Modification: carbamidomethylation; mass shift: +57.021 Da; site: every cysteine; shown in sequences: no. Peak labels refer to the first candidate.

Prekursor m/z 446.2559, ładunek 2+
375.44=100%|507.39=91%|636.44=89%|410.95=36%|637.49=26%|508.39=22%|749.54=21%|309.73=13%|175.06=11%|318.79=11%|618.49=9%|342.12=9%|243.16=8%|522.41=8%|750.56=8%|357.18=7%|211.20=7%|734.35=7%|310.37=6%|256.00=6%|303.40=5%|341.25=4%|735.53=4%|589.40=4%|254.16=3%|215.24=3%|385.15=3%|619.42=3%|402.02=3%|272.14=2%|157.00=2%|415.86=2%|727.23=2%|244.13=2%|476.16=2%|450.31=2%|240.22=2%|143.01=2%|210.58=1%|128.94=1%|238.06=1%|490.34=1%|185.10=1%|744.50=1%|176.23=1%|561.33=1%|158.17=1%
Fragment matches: 175.06 y1 | 303.40 y2 | 507.39 y4 | 254.16 y4++ | 636.44 y5 | 318.79 y5++ | 749.54 y6 | 375.44 y6++ | 410.95 y7++ | 385.15 b4 | 589.40 b6 | 618.49 y5-H2O | 309.73 y5-H2O++ | 508.39 y4 13C | 637.49 y5 13C | 750.56 y6 13C
Candidate: AAIEGFKR - 99%
Molecular formula: C40H66N12O11 | Error: -0.2 ppm | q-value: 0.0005 | From protein: ATP synthase subunit alpha (atpA, P37808) | Taxon: Bacillus subtilis

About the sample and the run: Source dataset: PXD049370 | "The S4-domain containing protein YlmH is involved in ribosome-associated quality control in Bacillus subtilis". The sample was sourced from Bacillus subtilis subsp. subtilis str. 168. The sample: strain: 168; material: cells; medium: LB; extract: anti-FLAG affinity pull-down, in-gel tryptic digest. The protease here was trypsin. Tandem mass spectra were obtained on Q Exactive Plus. Expect fragment mass errors of up to 0.5 m/z.